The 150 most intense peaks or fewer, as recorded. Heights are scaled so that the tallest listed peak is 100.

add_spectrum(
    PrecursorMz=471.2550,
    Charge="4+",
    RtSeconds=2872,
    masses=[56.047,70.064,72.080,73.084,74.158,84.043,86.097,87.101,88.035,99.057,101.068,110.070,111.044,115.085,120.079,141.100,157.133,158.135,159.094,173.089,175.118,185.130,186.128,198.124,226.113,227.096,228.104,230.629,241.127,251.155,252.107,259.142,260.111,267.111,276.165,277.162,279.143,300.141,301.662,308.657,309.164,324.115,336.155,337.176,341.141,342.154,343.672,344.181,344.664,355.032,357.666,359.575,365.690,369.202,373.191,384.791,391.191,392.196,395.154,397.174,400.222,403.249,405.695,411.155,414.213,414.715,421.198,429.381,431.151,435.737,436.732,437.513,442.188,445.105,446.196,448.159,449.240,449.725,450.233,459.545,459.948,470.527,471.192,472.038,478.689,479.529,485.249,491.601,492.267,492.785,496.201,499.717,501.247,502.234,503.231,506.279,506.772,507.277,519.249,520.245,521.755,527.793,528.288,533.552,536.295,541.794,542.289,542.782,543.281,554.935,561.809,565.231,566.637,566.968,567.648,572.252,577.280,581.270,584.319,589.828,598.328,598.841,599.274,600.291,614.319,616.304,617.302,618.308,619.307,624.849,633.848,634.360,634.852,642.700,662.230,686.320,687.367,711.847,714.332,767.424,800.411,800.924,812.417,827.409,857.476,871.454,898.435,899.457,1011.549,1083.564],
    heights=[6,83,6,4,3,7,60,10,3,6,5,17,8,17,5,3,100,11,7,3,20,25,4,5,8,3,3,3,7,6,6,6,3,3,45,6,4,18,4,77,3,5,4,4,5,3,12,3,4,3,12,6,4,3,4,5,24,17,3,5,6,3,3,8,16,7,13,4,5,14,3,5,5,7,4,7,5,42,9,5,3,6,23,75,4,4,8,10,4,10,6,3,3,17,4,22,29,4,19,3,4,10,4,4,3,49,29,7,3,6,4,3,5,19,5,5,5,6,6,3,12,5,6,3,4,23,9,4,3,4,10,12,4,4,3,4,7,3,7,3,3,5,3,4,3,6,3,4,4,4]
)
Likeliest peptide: AIPEHNVHLALAPQDTR
Confidence in the match: confident
Mods: none; Elemental formula: C82H132N26O25; Bonds covered: 11 of 16; From protein: Nitrous-oxide reductase (nosZ, I3R9L6); Location: 617-633; Residues whose order the peaks leave open: A1-I2, E4-H8
Fragment ions: 157.133 is a2, 70.064 is immonium P, 308.657 is y5++, 86.097 is immonium L/I, 541.794 is b10++, 276.165 is y2, 449.725 is b8++, 185.130 is b2, 391.191 is y3, 616.304 is y5, 506.279 is b9++, 175.118 is y1, 519.249 is y4, 300.141 is y5-NH3++, 110.070 is immonium H, 502.234 is y4-NH3, 598.328 is b11++, 158.135 is a2 13C, 87.101 is immonium L/I 13C, 633.848 is b12++, 492.785 is y9++, 714.332 is PEHNVH internal, 259.142 is y2-NH3, 599.274 is y5-NH3, 72.080 is immonium V, 252.107 is HN internal, 871.454 is y8, 566.637 is y15+++, 800.924 is y14++, 624.849 is b12-H2O++, 1011.549 is b9, 800.411 is y7, 589.828 is b11-NH3++, 501.247 is y4-H2O, 898.435 is b8

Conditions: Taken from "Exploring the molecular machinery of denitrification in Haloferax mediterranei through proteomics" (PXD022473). This sample is of Haloferax mediterranei ATCC 33500 origin. Protease used: trypsin. Fragmentation used: CID.